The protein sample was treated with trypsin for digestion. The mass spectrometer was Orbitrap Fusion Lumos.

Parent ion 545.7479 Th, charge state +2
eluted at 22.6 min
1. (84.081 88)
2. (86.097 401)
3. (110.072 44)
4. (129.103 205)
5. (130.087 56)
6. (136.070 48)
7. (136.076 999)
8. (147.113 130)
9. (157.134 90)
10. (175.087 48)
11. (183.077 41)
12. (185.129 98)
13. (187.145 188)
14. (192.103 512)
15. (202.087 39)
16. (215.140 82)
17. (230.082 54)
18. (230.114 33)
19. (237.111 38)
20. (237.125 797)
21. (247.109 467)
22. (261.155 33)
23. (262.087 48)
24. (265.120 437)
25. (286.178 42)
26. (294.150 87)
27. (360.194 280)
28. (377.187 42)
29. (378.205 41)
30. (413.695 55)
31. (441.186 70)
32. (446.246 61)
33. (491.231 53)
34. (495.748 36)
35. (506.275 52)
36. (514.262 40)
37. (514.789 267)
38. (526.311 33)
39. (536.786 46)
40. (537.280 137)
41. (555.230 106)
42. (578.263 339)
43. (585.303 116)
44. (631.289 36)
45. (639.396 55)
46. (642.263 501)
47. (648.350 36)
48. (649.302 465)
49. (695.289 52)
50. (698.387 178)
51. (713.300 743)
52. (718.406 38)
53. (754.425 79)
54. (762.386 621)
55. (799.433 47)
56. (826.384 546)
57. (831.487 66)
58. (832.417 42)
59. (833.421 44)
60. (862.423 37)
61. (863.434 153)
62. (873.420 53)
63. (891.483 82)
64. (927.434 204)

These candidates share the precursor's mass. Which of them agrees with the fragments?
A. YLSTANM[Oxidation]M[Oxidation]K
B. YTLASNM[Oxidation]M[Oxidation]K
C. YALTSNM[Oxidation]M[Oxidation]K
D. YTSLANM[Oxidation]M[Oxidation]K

Answer B: YTLASNM[Oxidation]M[Oxidation]K.

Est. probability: 99%
Matched peaks:
84.081  imm(K-NH3)
86.097  imm(L/I)
129.103  y1-H2O
130.087  y1-NH3
136.076  imm(Y)
147.113  y1
157.134  internal-LA-CO
185.129  internal-LA
187.145  internal-TL-CO
215.140  internal-TL
237.125  a2
247.109  b2-H2O
262.087  internal-NM[Oxidation]
265.120  b2
286.178  internal-TLA
294.150  y2
360.194  b3-H2O
377.187  y3-CH4SO
378.205  b3
413.695  y7++
441.186  y3
491.231  y4-CH4SO
555.230  y4
578.263  y5-CH4SO
642.263  y5
649.302  y6-CH4SO
695.289  y6-H2O
713.300  y6
762.386  y7-CH4SO
826.384  y7
863.434  y8-CH4SO
927.434  y8